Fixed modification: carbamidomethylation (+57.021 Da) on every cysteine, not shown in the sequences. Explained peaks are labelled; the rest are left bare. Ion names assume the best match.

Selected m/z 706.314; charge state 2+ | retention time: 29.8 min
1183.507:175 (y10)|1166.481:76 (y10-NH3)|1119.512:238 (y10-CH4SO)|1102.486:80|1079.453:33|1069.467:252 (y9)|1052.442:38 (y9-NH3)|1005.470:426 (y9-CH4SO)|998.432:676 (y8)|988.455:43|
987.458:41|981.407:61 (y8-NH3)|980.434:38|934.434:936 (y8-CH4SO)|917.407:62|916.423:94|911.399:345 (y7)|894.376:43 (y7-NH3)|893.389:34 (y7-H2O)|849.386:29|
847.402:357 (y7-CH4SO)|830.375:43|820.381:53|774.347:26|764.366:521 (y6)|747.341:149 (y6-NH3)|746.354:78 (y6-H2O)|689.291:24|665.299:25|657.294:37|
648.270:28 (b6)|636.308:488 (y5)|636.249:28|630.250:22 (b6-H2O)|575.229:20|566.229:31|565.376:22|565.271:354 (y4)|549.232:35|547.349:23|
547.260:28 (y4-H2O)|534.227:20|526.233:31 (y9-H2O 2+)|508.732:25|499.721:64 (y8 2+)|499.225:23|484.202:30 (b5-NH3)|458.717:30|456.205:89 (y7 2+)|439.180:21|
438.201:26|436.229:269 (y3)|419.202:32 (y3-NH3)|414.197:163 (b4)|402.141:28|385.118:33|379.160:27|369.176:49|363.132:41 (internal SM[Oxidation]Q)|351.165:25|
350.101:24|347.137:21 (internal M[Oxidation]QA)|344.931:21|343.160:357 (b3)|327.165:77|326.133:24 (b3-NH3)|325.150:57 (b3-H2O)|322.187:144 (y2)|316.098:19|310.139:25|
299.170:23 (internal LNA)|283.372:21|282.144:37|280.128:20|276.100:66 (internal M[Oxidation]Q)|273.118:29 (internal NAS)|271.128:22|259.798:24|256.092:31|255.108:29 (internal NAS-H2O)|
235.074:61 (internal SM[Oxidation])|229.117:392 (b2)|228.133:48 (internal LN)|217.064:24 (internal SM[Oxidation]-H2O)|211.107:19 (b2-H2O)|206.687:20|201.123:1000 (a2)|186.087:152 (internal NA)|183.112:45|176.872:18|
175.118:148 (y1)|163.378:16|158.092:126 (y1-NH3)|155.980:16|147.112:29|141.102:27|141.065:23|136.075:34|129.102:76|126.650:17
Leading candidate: DLNASM[Oxidation]QAENFR - very strong
Modified residues: oxidation on M6
Elemental formula: C57H90N18O22S
Explained intensity: 83%
Bonds covered: 10 of 11
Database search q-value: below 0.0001
Protein: (P)ppGpp synthetase I, SpoT/RelA (Fjoh_2223, A5FHR5)
Protein's organism: Flavobacterium johnsoniae

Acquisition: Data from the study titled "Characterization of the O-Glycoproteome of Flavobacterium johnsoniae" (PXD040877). In terms of species, the sample is from Flavobacterium johnsoniae UW101. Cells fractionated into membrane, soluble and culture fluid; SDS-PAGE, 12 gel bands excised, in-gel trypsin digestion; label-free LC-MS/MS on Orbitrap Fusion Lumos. Sample details: strain: UW101; extract: SDS-PAGE gel bands, trypsin digest. Digestion was done with trypsin. Note that the instrument was Orbitrap Fusion Lumos.